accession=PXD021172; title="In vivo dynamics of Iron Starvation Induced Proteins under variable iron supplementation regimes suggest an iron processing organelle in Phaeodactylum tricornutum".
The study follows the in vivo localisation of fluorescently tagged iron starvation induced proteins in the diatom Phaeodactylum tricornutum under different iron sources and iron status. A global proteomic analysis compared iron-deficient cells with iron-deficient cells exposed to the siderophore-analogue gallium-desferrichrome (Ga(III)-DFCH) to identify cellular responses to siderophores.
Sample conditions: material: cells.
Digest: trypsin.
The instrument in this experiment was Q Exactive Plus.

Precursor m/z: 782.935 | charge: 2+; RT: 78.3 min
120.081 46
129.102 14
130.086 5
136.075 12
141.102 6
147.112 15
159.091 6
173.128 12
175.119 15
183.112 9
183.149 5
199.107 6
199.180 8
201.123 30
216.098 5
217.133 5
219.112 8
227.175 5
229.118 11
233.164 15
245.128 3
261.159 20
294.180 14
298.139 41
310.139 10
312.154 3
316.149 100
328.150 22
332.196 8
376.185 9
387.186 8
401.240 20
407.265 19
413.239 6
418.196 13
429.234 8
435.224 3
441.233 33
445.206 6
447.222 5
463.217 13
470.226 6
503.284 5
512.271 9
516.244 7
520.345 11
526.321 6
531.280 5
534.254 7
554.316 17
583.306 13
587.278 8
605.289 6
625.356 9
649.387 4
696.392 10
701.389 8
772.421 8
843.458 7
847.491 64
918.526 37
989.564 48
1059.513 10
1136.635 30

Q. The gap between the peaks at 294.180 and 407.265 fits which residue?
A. Taking the difference yields 113.085, in agreement with leucine or isoleucine (L/I), residue mass 113.084.

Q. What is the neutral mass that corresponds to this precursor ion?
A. Applying (m/z − 1.00728) × 2 yields 1563.855 Da.

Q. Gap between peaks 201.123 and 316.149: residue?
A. The spacing comes out at 115.026. That corresponds to aspartate (D), residue mass 115.027.

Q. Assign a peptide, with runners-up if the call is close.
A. LSDLFAAPTEILFK (prob. 99%)

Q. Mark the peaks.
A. immonium F = 120.081; y1-H2O = 129.102; y1-NH3 = 130.086; y1 = 147.112; a2 = 173.128; b2-H2O = 183.112; internal PT = 199.107; internal IL-CO = 199.180; b2 = 201.123; internal FA = 219.112; internal IL = 227.175; internal DL = 229.118; internal LF-CO = 233.164; internal LF = 261.159; y2 = 294.180; b3-H2O = 298.139; internal PTE-H2O = 310.139; b3 = 316.149; internal PTE = 328.150; internal LFA = 332.196; internal DLF = 376.185; a4 = 401.240; y3 = 407.265; b4 = 429.234; internal PTEI = 441.233; internal DLFA = 447.222; internal SDLF = 463.217; internal EILF = 503.284; y4 = 520.345; internal PTEIL = 554.316; y11^2+ = 625.356; y5 = 649.387; internal PTEILF = 701.389; y7 = 847.491; y8 = 918.526; y9 = 989.564; y10 = 1136.635